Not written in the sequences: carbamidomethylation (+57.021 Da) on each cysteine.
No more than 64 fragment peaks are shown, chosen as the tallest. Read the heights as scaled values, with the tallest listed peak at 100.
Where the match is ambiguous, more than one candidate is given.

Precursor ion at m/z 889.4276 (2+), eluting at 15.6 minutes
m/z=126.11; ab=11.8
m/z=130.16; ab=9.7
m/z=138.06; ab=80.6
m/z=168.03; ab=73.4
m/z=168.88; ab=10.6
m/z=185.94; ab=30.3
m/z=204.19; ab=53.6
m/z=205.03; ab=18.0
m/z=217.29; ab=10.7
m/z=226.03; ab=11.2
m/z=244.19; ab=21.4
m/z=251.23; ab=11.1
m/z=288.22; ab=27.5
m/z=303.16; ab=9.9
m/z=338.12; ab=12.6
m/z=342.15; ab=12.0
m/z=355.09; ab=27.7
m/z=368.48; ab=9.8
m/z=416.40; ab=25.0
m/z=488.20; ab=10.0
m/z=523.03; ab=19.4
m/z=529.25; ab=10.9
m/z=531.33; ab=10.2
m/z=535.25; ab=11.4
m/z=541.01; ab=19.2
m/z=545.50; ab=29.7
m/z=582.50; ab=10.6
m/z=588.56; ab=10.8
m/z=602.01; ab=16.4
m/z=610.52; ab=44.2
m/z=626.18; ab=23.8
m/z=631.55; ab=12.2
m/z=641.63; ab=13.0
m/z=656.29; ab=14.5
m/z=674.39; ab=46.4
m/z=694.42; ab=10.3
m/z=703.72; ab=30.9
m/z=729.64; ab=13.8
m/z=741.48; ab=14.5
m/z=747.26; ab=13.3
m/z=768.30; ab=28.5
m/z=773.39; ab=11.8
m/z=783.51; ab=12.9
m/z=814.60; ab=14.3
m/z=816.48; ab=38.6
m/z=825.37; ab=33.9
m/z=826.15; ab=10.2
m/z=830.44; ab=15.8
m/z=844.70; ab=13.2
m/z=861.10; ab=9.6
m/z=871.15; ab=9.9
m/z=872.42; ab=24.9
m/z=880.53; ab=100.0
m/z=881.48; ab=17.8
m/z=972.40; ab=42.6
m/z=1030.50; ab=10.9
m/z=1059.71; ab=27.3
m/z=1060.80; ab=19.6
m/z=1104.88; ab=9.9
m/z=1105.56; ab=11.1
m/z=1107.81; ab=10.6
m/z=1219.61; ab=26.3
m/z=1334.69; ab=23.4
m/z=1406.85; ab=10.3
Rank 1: ENEADCSGLKEELRK
Estimated probability: 0.99
Could also be: none close
Formula: C71H120N22O29S
Calculated monoisotopic mass: 1776.8312 Da
Neutral mass: 1776.841 Da
Peak identities:
* 130.16 = y1-NH3
* 226.03 = b2-H2O
* 244.19 = b2
* 303.16 = y2
* 355.09 = b3-H2O
* 416.40 = y3
* 531.33 = a5
* 545.50 = y4
* 610.52 = y10 2+
* 674.39 = y5
* 703.72 = y12 2+
* 816.48 = b14 2+
* 825.37 = y14 2+
* 880.53 = precursor-H2O 2+
* 972.40 = y8
* 1059.71 = y9
* 1060.80 = y9 iso1
* 1219.61 = y10
* 1334.69 = y11

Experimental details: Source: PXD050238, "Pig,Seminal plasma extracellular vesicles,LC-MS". Sample origin: Sus scrofa domesticus. Conditions of this sample: strain: Yorkshire; material: seminal plasma extracellular vesicles; extract: ultracentrifugation-isolated vesicles, urea lysis, FASP trypsin digest. Protease used: trypsin. Data were collected with HCD fragmentation on Orbitrap Fusion. Fragment m/z values are accurate only to about 0.5.